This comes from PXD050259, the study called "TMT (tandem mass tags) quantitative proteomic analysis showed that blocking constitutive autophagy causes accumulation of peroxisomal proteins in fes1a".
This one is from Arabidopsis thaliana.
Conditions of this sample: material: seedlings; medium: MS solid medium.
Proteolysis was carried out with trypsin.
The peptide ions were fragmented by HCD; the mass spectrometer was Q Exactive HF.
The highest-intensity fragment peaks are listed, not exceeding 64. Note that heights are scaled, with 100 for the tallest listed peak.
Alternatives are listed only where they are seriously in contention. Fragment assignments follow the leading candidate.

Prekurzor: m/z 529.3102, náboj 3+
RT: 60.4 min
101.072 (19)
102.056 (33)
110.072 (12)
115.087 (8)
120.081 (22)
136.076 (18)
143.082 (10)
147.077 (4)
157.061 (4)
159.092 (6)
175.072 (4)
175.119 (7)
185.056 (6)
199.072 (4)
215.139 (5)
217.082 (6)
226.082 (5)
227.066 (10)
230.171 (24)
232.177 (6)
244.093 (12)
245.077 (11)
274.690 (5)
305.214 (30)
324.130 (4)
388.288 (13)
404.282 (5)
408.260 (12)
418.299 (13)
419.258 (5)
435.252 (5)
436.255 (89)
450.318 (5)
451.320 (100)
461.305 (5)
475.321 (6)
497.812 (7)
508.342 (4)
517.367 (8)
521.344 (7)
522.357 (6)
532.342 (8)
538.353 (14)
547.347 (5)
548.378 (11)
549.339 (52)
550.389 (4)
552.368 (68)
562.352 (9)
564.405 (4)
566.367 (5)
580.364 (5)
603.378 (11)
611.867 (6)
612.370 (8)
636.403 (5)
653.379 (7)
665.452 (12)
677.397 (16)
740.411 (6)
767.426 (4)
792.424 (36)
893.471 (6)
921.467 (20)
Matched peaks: y1 = 451.320; y2 = 552.368; y3 = 665.452; b1 = 436.255; b2 = 549.339; b3 = 677.397; b4 = 792.424; b5 = 921.467; a1 = 408.260; a2 = 521.344; a5 = 893.471; internal LT = 215.139; internal DE-CO = 217.082; internal DE-H2O = 227.066; internal QD = 244.093; internal DE = 245.077; Imm-Q = 101.072; Imm-E = 102.056; whole tag = 305.214
Top hit: [+304.2071]-MIQDELTK[+304.2071] (99%)
Chemical formula: C57[13C]14H122N12[15N]4O21S
Precursor error: +2.9 ppm
Order not fixed by the main ion series: none